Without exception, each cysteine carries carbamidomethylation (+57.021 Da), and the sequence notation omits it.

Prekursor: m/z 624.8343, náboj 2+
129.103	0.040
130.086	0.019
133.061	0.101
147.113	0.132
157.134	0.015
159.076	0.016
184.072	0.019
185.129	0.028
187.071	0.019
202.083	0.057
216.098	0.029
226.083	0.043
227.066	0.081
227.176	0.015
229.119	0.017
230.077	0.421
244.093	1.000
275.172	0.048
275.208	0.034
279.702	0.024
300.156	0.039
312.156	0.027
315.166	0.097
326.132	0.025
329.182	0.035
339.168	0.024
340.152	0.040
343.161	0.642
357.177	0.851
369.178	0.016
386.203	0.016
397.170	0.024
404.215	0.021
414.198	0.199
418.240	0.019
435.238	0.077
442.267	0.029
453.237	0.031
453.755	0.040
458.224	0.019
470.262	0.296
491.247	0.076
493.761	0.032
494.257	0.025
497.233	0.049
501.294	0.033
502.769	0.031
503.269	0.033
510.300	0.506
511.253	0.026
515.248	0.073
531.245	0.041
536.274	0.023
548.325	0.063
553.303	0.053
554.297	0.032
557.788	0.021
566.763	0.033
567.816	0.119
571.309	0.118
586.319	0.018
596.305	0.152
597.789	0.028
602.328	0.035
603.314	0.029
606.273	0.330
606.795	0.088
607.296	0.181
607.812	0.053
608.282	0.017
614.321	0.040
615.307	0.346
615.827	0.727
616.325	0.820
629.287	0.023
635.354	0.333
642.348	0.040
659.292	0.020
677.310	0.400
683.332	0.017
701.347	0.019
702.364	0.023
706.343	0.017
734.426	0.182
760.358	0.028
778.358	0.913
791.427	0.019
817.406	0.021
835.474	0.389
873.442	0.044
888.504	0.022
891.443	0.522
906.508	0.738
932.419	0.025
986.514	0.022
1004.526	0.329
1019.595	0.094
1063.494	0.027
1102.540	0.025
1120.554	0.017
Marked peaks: 129.10 = y1-H2O, 130.09 = y1-NH3, 147.11 = y1, 157.13 = IA-CO internal, 185.13 = IA internal, 202.08 = a2, 229.12 = DI internal, 230.08 = b2, 275.21 = y2, 300.16 = DIA internal, 315.17 = a3, 326.13 = b3-NH3, 343.16 = b3, 386.20 = a4, 397.17 = b4-NH3, 414.20 = b4, 418.24 = y7^2, 435.24 = y3, 453.76 = y8^2, 497.23 = b5-H2O, 501.29 = y9-H2O^2, 510.30 = y9^2, 515.25 = b5, 548.33 = y4, 567.82 = y10^2, 586.32 = a6, 596.31 = b6-H2O, 614.32 = b6, 615.83 = precursor-H2O^2, 616.33 = precursor-NH3^2, 635.35 = y5, 683.33 = b7-H2O, 701.35 = b7, 734.43 = y6, 835.47 = y7, 888.50 = y8-H2O, 906.51 = y8, 1019.60 = y9
ID: NDIATVSICKK
Probability: 99%
Next best: none in contention
Intensity explained: 48%
Bonds covered: 10 of 10

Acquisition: Conditions of this sample: run type: standard. Fragmentation method: HCD. The peptides are synthetic standards.